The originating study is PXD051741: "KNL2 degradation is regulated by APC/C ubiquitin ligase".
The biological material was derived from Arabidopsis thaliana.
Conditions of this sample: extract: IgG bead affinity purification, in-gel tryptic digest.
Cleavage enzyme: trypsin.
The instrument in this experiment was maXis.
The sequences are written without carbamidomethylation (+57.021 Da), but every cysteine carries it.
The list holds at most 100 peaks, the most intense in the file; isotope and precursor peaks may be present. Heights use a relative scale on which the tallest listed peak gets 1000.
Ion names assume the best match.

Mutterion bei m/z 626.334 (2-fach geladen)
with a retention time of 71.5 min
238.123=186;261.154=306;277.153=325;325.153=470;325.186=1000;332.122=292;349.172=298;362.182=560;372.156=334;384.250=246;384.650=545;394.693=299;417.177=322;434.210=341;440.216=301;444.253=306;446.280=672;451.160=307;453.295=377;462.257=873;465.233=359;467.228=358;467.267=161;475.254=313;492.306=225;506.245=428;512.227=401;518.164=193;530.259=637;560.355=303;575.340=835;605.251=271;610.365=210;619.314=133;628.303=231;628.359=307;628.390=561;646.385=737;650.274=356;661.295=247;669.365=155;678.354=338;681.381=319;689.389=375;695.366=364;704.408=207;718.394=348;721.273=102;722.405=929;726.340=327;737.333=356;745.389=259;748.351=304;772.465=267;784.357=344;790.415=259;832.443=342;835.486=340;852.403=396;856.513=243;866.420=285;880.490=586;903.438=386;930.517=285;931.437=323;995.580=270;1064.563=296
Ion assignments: 462.26 y4, 575.34 y5 +I, 722.41 y6 +F, 835.49 y7 +L, 417.18 b3 +(+26)-QDF, 530.26 b4 +L, 790.42 b6 +FI, 444.25 y4-H2O, 704.41 y6-H2O
Proposed peptides:
1. (+26)-QDFLFIVDTK | 40%
Precursor neutral mass: 1250.653 Da